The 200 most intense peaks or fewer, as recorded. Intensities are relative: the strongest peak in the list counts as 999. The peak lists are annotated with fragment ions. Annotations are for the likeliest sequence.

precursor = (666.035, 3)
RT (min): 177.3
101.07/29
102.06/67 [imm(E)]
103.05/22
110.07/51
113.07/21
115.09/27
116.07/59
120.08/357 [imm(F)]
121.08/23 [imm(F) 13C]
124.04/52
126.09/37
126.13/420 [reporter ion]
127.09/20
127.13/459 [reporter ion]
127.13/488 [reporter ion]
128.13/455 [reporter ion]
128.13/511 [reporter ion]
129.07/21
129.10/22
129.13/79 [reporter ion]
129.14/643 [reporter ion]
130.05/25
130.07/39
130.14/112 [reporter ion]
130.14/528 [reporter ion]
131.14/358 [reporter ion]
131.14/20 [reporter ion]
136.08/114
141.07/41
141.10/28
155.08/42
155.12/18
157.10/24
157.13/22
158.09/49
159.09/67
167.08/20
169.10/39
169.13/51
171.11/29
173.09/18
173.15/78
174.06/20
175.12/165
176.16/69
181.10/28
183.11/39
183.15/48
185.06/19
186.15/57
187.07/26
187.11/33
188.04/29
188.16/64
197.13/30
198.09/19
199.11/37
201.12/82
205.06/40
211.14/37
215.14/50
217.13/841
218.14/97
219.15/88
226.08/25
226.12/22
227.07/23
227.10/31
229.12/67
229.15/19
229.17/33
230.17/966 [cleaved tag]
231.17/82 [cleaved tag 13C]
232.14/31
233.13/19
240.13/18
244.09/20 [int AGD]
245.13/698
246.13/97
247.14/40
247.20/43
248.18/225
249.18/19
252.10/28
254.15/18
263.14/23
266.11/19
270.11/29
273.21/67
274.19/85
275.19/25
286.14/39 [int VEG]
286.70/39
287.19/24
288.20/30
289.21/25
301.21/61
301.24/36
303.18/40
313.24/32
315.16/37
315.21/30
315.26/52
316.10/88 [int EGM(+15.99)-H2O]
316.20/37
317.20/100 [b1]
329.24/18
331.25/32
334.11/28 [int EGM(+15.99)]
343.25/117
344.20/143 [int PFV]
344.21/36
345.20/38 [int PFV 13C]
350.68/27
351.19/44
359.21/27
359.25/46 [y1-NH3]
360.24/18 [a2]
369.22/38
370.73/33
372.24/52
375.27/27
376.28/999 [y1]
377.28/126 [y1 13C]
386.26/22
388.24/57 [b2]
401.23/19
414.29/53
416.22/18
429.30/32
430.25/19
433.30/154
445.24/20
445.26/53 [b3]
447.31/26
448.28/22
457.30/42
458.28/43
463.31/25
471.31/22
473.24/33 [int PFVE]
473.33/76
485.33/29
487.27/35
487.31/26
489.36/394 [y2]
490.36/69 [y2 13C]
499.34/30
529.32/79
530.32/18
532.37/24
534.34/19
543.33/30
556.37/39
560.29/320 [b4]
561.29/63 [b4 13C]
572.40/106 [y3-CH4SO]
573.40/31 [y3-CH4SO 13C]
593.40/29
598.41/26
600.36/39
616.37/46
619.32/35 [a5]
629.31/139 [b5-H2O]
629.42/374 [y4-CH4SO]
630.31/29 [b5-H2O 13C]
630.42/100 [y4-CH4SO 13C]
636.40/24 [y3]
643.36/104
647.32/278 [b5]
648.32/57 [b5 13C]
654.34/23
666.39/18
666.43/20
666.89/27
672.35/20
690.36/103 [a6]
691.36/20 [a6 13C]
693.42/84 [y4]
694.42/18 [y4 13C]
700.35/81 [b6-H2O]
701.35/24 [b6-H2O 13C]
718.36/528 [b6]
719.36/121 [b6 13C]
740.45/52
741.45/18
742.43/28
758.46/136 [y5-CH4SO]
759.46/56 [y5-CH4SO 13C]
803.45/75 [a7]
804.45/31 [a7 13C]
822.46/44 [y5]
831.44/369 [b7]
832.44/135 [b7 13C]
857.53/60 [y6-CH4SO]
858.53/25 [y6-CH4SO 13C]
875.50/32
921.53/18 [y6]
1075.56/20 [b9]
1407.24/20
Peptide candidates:
- (+229.16)-SAGDSALPFVEGM(+15.99)LK(+229.16), probability 0.99
Formula: C83[13C]8H148N18[15N]2O27S
Explained intensity: 62%
Bond coverage: 13 of 14
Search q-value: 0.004
Protein: Light harvesting protein (Lhcf23, R1EY91)
Position in protein: 247-261
Species: Emiliania huxleyi
Measured neutral mass: 1995.083 Da
Peptide ends: one end was not made by the enzyme
Order taken from the database: P8-F9

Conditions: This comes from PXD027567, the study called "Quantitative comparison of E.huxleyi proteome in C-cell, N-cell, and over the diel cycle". The sample originates from Emiliania huxleyi. The digesting enzyme was trypsin. Fragmentation: HCD; instrument: Q Exactive HF.